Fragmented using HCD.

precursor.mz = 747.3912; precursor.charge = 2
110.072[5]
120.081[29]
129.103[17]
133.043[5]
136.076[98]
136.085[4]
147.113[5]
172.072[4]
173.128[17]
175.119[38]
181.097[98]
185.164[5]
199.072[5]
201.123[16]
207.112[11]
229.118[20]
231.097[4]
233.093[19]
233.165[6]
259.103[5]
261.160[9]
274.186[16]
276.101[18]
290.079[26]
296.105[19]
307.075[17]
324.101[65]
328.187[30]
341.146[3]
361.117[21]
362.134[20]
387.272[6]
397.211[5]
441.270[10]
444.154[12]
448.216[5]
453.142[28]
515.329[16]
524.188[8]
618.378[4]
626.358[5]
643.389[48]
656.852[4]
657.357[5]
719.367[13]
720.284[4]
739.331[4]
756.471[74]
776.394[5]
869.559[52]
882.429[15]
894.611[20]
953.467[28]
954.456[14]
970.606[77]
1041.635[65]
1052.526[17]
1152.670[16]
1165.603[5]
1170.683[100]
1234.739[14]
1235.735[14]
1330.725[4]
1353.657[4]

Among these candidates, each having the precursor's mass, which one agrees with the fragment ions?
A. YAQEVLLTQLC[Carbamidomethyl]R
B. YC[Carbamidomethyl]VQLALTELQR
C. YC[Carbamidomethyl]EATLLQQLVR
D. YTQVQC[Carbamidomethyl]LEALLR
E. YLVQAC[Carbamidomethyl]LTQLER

Select C (YC[Carbamidomethyl]EATLLQQLVR). For the b and y ions, the match counts are 2 for A, 4 for B, 14 for C, 2 for D and 2 for E.

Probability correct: 0.99
Fragment matches: immonium C(cam) = 133.04 | immonium Y = 136.08 | y1 = 175.12 | y2 = 274.19 | internal-C[Carbamidomethyl]E = 290.08 | a2 = 296.11 | b2 = 324.10 | internal-C[Carbamidomethyl]EA = 361.12 | y3 = 387.27 | b3 = 453.14 | y4 = 515.33 | b4 = 524.19 | y5-NH3 = 626.36 | y5 = 643.39 | y11-H2O++ = 656.85 | y11-NH3++ = 657.36 | y6 = 756.47 | y7 = 869.56 | y8 = 970.61 | y9 = 1041.64 | y10-H2O = 1152.67 | y10 = 1170.68 | y11 = 1330.73